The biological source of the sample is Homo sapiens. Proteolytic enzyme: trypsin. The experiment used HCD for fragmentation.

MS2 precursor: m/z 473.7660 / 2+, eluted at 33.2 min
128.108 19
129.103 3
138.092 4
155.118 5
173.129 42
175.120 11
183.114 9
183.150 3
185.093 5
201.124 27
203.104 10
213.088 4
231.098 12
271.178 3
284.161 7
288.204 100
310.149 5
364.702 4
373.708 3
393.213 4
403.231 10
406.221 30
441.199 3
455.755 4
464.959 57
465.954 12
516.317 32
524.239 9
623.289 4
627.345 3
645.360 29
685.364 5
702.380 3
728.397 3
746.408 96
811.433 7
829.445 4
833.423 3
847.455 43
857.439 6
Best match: VTTELN(deam)IR, 0.99
Modifications: deamidation on N6
Theoretical neutral mass: 945.5131 Da
Precursor error: +4.6 ppm
Share of listed intensity explained: 71%
Bond coverage: 7 of 7
Source protein: Zinc finger protein 3 (ZNF3, P17036)
Measured neutral mass: 945.517 Da
Fragment ions:
a2+: 173.129
y1+: 175.120
b2-H2O+: 183.114
internal TT-H2O: 185.093
b2+: 201.124
internal TT: 203.104
internal TE-H2O: 213.088
internal TE: 231.098
y2-NH3+: 271.178
b3-H2O+: 284.161
y2+: 288.204
y6-H2O++: 364.702
y6++: 373.708
y3+: 403.231
y4+: 516.317
y5-H2O+: 627.345
y5+: 645.360
y6-H2O+: 728.397
y6+: 746.408
y7-H2O+: 829.445
y7+: 847.455